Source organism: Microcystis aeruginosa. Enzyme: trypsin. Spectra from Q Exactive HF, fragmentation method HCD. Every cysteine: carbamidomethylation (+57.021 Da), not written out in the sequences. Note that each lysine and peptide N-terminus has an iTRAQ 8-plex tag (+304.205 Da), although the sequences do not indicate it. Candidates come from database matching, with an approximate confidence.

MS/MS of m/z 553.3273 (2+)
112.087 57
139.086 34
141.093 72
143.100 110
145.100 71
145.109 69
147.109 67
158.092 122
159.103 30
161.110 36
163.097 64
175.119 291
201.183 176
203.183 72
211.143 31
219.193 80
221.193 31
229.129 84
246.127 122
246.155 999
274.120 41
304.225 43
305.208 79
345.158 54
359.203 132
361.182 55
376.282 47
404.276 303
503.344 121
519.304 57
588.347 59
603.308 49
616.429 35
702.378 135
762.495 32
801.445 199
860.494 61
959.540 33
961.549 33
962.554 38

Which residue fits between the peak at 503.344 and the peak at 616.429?
A gap of 113.085 fits leucine or isoleucine (L/I), residue mass 113.084.

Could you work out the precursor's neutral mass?
Using (m/z − 1.00728) × 2, the mass is 1104.640 Da.

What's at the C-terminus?
Arginine (R).

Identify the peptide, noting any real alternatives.
VVIEDAR
ID confidence: 99%

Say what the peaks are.
- 246.155: y2
- 404.276: b1
- 175.119: y1
- 702.378: y6
- 158.092: y1-NH3
- 503.344: b2
- 229.129: y2-NH3
- 860.494: b5
- 112.087: imm R-NH3
- 361.182: y3
- 603.308: y5
- 376.282: a1
- 616.429: b3

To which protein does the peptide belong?
Uncharacterized protein (MAE_22790, B0JG96), residues 377 to 383.

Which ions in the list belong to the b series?
b1, b2, b3 and b5.

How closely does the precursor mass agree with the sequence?
The calculated m/z equals 553.3296; accordingly, the error equals -4.1 ppm.

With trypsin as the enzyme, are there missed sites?
None were missed.